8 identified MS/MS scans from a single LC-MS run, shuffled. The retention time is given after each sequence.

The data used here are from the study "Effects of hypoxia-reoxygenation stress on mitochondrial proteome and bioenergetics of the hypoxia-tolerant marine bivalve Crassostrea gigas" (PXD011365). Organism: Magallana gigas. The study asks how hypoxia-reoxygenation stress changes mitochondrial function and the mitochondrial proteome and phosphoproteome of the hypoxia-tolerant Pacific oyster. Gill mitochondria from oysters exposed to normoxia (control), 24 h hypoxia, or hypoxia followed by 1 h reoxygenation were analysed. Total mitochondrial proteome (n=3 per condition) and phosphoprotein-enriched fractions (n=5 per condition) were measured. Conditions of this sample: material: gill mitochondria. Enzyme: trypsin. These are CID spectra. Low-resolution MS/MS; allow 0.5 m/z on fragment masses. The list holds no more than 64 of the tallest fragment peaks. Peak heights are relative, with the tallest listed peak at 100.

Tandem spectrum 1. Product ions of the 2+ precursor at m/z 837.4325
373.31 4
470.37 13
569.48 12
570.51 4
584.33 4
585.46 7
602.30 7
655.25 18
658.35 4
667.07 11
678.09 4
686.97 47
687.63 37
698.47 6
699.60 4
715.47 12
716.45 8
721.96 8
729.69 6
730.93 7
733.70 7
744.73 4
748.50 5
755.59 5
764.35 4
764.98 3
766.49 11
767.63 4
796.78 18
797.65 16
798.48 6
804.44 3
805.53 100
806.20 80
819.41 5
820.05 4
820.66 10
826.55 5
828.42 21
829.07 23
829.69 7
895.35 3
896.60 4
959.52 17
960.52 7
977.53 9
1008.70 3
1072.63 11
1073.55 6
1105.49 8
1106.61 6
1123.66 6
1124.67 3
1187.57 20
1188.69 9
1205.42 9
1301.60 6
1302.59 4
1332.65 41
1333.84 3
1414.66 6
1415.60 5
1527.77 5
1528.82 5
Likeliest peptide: WDGKDIENM(ox)PVLIK - confident, 99%
Ion assignments:
373.31 → y3 +LIK
569.48 → y5 +PV
716.45 → y6 +M(ox)
959.52 → y8 +EN
1072.63 → y9 +I
1187.57 → y10 +D
658.35 → y11²⁺ +K
686.97 → y12²⁺ +G
602.30 → b5
715.47 → b6 +I
1105.49 → b9 +ENM(ox)
1301.60 → b11 +PV
1414.66 → b12 +L
1527.77 → b13 +I
470.37 → b4-NH3
584.33 → b5-H2O
828.42 → p-H2O²⁺
570.51 → y5 M+1
960.52 → y8 M+1
1073.55 → y9 M+1
1106.61 → b9 M+1
1188.69 → y10 M+1
1302.59 → b11 M+1
1415.60 → b12 M+1
1528.82 → b13 M+1
RT: 50.0 min

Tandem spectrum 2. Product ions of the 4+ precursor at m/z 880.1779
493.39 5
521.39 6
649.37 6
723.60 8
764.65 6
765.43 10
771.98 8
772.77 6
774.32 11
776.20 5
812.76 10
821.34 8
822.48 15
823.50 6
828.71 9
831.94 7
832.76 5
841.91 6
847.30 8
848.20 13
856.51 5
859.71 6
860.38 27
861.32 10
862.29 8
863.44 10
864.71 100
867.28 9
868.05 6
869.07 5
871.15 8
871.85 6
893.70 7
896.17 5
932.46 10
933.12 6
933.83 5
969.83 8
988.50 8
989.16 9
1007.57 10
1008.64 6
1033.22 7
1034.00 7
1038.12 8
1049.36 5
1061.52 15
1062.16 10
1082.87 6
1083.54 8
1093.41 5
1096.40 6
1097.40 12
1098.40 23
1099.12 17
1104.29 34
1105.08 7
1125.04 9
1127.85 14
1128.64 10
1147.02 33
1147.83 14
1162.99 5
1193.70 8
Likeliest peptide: HAQALQTAM(ox)DDKTDILNKEGQWNAVTEAFQK - confident, 99%
Ion assignments:
723.60 → y6
822.48 → y7 +V
1007.57 → y9 +NA
1193.70 → y10 +W
988.50 → y17²⁺
774.32 → y20³⁺ +KTD
812.76 → y21³⁺ +D
1104.29 → y29³⁺
1127.85 → y30³⁺ +A
521.39 → b5
649.37 → b6 +Q
821.34 → b8 +TA
1083.54 → b10 +M(ox)D
828.71 → b15²⁺
1099.12 → b20²⁺
932.46 → y16²⁺ or b25³⁺
1061.52 → b19-H2O²⁺ or y28³⁺
823.50 → y7 M+1
1008.64 → y9 M+1
RT: 60.6 min

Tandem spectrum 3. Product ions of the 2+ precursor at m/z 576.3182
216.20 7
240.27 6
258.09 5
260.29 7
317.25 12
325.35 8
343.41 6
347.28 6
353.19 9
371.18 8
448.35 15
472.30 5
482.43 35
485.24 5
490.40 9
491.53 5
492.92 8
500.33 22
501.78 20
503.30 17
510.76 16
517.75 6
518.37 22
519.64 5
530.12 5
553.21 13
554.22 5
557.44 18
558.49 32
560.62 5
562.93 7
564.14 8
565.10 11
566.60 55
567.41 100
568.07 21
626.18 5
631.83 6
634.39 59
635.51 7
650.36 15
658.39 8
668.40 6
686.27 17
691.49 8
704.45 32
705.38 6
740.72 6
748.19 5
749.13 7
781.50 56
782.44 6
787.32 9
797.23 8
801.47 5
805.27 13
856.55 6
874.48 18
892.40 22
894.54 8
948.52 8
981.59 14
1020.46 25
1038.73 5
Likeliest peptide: LGSLFGETSKL - confident, 99%
Ion assignments:
260.29 → y2 +KL
347.28 → y3 +S
448.35 → y4 +T
634.39 → y6 +GE
781.50 → y7 +F
894.54 → y8 +L
981.59 → y9 +S
1038.73 → y10 +G
258.09 → b3 +LGS
371.18 → b4 +L
518.37 → b5 +F
704.45 → b7 +GE
892.40 → b9 +TS
482.43 → y9-H2O²⁺
240.27 → b3-H2O
353.19 → b4-H2O
500.33 → b5-H2O
557.44 → b6-H2O
874.48 → b9-H2O
343.41 → a4
490.40 → a5
567.41 → p-H2O²⁺
635.51 → y6 M+1
705.38 → b7 M+1
782.44 → y7 M+1
RT: 56.1 min

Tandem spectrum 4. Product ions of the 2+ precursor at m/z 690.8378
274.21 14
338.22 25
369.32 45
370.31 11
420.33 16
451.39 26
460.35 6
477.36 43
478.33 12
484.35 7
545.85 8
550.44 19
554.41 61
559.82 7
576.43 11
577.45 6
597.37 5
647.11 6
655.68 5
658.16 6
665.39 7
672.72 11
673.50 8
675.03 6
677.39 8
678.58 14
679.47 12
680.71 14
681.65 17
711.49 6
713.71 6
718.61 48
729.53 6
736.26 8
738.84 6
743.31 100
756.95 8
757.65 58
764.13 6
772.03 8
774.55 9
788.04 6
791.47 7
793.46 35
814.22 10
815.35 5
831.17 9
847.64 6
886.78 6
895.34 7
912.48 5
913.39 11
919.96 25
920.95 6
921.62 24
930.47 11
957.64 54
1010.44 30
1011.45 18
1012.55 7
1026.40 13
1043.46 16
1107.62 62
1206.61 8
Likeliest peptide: SWWQNEVIYR - confident, 99%
Ion assignments:
338.22 → y2 +YR
451.39 → y3 +I
550.44 → y4 +V
679.47 → y5 +E
793.46 → y6 +N
921.62 → y7 +Q
1107.62 → y8 +W
554.41 → y8²⁺
274.21 → b2 +SW
460.35 → b3 +W
930.47 → b7
1043.46 → b8 +I
1206.61 → b9 +Y
912.48 → b7-H2O
913.39 → b7-NH3
RT: 61.6 min

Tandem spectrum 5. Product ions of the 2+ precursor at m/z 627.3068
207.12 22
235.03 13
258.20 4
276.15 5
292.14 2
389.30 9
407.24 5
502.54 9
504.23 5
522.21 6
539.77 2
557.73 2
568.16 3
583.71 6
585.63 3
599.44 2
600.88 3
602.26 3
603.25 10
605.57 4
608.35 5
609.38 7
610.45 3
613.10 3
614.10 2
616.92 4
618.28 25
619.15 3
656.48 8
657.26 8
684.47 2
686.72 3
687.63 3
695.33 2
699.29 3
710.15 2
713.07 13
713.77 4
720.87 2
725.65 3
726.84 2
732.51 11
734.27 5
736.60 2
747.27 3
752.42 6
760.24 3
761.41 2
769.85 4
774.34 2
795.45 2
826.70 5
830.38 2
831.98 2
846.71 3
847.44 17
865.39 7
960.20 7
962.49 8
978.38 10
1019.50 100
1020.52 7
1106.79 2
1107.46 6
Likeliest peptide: SFGDDVMLLEK - confident, 99%
Ion assignments:
276.15 → y2 +EK
389.30 → y3 +L
732.51 → y6 +VML
847.44 → y7 +D
962.49 → y8 +D
1019.50 → y9 +G
235.03 → b2 +SF
292.14 → b3 +G
407.24 → b4 +D
522.21 → b5 +D
752.42 → b7 +VM
865.39 → b8 +L
978.38 → b9 +L
1107.46 → b10 +E
258.20 → y2-H2O
504.23 → b5-H2O
603.25 → b6-H2O
734.27 → b7-H2O
207.12 → a2
618.28 → p-H2O²⁺
1020.52 → y9 M+1
RT: 64.9 min

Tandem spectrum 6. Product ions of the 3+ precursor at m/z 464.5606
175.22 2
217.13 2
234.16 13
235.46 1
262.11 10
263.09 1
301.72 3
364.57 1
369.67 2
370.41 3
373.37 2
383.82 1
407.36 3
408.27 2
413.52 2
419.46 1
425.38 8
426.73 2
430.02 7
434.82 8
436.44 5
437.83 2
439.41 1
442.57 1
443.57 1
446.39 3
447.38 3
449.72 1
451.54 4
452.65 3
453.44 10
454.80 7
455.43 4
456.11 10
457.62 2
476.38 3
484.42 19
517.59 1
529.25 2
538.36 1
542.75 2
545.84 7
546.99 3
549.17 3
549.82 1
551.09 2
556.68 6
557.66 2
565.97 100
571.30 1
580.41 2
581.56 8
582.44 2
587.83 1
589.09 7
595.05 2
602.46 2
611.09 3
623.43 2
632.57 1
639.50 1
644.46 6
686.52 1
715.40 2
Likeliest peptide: NFYVEHPGVSSR - confident, 99%
Ion assignments:
301.72 → y6²⁺
370.41 → y7²⁺ +H
434.82 → y8²⁺ +E
484.42 → y9²⁺ +V
234.16 → a2
262.11 → y2 or b2
565.97 → y10²⁺ or b10²⁺
RT: 31.4 min

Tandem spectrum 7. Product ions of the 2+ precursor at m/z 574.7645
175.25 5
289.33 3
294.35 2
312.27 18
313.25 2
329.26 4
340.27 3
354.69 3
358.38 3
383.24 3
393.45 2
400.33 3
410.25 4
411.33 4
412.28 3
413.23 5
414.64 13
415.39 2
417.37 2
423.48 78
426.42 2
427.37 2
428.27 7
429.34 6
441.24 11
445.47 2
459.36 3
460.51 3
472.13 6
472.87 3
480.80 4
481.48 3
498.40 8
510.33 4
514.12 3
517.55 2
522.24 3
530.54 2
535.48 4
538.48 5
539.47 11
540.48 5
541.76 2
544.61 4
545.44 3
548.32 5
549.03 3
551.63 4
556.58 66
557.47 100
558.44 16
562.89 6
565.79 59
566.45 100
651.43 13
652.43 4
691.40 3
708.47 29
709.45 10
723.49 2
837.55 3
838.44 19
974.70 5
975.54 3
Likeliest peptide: STDHGPQNHR - confident, 98%
Ion assignments:
175.25 → y1 +R
312.27 → y2 +H
426.42 → y3 +N
651.43 → y5 +PQ
708.47 → y6 +G
423.48 → y7²⁺ +H
441.24 → b4
498.40 → b5 +G
723.49 → b7 +PQ
837.55 → b8 +N
294.35 → y2-H2O
691.40 → y6-NH3
413.23 → a4
565.79 → p-H2O²⁺
652.43 → y5 M+1
709.45 → y6 M+1
RT: 2.1 min

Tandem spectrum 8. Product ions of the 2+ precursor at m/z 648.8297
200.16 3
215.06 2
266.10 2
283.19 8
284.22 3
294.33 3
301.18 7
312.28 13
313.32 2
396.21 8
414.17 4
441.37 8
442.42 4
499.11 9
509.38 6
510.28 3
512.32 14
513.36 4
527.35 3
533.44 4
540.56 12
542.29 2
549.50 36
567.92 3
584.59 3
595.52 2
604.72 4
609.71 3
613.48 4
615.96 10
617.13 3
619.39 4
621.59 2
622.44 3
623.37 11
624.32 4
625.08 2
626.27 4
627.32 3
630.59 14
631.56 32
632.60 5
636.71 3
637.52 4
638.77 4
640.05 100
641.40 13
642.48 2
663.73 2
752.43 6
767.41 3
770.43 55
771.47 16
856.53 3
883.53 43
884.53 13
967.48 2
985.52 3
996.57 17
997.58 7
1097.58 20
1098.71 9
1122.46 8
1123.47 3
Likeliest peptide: AQTLIEEAEHR - confident, 99%
Ion assignments:
312.28 → y2 +HR
441.37 → y3 +E
512.32 → y4 +A
641.40 → y5 +E
770.43 → y6 +E
883.53 → y7 +I
996.57 → y8 +L
499.11 → y8²⁺
1097.58 → y9 +T
549.50 → y9²⁺
613.48 → y10²⁺ +Q
200.16 → b2 +AQ
301.18 → b3 +T
414.17 → b4 +L
527.35 → b5 +I
856.53 → b8 +EEA
985.52 → b9 +E
1122.46 → b10 +H
294.33 → y2-H2O
623.37 → y5-H2O
752.43 → y6-H2O
540.56 → y9-H2O²⁺
283.19 → b3-H2O
396.21 → b4-H2O
509.38 → b5-H2O
767.41 → b7-H2O
967.48 → b9-H2O
640.05 → p-H2O²⁺
513.36 → y4 M+1
642.48 → y5 M+1
771.47 → y6 M+1
884.53 → y7 M+1
997.58 → y8 M+1
1098.71 → y9 M+1
1123.47 → b10 M+1
RT: 35.4 min